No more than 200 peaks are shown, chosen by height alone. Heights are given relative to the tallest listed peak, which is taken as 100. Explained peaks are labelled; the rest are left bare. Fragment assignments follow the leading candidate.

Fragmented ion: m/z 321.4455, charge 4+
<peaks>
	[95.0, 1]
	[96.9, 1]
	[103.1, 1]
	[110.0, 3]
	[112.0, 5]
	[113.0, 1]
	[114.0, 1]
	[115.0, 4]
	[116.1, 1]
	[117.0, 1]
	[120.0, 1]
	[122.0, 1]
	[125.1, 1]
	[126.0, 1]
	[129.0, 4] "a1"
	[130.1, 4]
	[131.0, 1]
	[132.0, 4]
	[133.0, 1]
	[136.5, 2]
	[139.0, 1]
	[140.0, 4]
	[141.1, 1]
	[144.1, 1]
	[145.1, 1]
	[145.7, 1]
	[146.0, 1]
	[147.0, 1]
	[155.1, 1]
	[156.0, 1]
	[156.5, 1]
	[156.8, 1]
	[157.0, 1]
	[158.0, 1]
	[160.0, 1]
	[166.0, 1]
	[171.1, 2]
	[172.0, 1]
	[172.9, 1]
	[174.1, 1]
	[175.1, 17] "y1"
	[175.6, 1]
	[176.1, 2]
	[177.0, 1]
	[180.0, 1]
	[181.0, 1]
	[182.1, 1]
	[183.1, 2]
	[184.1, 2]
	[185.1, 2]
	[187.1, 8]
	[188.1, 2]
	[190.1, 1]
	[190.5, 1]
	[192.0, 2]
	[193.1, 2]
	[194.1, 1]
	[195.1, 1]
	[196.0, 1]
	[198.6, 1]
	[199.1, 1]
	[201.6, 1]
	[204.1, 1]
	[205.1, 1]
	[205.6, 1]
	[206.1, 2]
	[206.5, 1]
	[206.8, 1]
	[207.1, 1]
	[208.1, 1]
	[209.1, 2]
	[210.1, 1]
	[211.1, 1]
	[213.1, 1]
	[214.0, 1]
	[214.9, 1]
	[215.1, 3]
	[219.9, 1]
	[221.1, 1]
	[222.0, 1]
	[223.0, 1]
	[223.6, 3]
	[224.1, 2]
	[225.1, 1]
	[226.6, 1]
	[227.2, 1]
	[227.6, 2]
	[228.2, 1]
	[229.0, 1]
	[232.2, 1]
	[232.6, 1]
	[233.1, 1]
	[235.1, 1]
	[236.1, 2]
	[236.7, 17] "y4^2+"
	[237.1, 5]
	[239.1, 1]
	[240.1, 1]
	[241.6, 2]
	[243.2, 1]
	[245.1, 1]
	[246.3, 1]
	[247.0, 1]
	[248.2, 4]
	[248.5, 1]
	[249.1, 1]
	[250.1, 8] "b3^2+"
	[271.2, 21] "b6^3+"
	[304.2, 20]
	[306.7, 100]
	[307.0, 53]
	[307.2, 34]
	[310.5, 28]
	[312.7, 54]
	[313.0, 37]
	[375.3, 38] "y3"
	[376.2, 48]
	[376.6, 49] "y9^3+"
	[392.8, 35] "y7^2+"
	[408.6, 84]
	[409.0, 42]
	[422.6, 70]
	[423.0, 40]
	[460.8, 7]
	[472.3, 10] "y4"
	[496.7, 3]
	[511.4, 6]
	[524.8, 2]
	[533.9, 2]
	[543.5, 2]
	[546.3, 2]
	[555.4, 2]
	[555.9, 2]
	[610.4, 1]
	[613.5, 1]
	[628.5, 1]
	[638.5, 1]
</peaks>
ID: RWRGVRPTVR
Posterior probability: 99%
Modified residues: none; Formula: C56H95N23O12; Monoisotopic mass: 1281.7531 Da; Mass error: -0.1 ppm; Matched intensity: 21%; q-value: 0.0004; Protein: Large ribosomal subunit protein uL2 (rplB, A0A1E7YR22); Protein positions: 212-221; Organism: Acidithiobacillus caldus; Observed mass: 1281.753 Da; Stretches of unproven order: W2-R3, G4-R6, T8-V9

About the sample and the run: The sample was obtained from Acidithiobacillus caldus. Experimental condition: material: planktonic cells. For digestion, trypsin was used. Measured on LTQ Orbitrap Elite. MS2 resolution: low (0.5 m/z tolerance).